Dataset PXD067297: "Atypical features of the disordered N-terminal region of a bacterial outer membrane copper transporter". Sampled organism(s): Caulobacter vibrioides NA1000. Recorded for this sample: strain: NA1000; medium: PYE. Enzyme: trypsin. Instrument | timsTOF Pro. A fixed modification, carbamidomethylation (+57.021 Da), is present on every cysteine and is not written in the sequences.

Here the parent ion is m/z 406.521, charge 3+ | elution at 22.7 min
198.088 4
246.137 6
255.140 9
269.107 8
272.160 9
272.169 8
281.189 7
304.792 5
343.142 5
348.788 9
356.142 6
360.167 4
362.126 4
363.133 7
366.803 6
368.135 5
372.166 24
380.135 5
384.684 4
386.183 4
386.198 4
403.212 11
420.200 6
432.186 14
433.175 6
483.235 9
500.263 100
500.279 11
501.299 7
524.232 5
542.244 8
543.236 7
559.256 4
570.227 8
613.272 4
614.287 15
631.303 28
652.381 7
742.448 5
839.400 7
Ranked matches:
#1 QSYAHMPMPR 99%
Formula: C52H80N16O14S2
Matched intensity: 63%
Backbone bonds with an ion: 6 of 9
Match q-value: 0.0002
Organism: Caulobacter vibrioides
Observed mass: 1216.541 Da
Fragment ions: 198.088 b2-H2O | 269.107 int. HM | 272.169 y2 | 372.166 int. YAH | 384.684 y6²⁺ | 386.183 y3-NH3 | 403.212 y3 | 420.200 y7²⁺ | 432.186 b4-H2O | 433.175 b4-NH3 | 483.235 y4-NH3 | 500.263 y4 | 570.227 b5-NH3 | 614.287 y5-NH3 | 631.303 y5 | 839.400 y7